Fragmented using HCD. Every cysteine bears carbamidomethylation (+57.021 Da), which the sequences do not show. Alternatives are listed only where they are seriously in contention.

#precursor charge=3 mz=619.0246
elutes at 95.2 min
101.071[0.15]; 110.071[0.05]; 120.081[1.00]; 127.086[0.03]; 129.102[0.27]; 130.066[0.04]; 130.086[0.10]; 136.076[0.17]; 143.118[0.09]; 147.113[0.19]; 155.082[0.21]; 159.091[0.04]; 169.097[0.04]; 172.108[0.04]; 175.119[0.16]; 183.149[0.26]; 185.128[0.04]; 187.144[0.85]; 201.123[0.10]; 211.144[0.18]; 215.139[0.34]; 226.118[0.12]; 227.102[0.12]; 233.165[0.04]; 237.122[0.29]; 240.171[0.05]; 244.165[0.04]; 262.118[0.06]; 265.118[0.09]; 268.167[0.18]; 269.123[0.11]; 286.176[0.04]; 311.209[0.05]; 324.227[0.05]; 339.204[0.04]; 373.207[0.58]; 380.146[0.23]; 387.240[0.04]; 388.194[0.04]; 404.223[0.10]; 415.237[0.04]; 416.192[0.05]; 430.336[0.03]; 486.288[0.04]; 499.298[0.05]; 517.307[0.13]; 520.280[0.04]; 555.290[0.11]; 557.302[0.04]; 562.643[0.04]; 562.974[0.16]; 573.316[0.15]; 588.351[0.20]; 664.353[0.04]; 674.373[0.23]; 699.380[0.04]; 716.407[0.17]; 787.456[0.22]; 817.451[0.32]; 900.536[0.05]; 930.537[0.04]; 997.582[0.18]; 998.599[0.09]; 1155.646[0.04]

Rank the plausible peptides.
  TIAPGLFGTPLLTSLPEK 99%

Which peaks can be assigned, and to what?
120.081 is Imm-F, 127.086 is internal-PG-CO, 129.102 is y(1)-H2O, 130.066 is y(2)-NH3²⁺, 130.086 is y(1)-NH3, 147.113 is y(1), 155.082 is internal-PG, 169.097 is internal-AP, 183.149 is internal-PL-CO, 185.128 is internal-IA, 187.144 is a(2), 201.123 is internal-SL, 211.144 is internal-PL, 215.139 is b(2), 226.118 is internal-APG, 227.102 is internal-PE, 268.167 is b(3)-H2O, 286.176 is b(3), 324.227 is internal-PLL, 339.204 is internal-IAPG, 373.207 is y(3), 486.288 is y(4), 499.298 is y(9)²⁺, 573.316 is y(5), 674.373 is y(6), 787.456 is y(7), 900.536 is y(8), 997.582 is y(9), 1155.646 is y(11)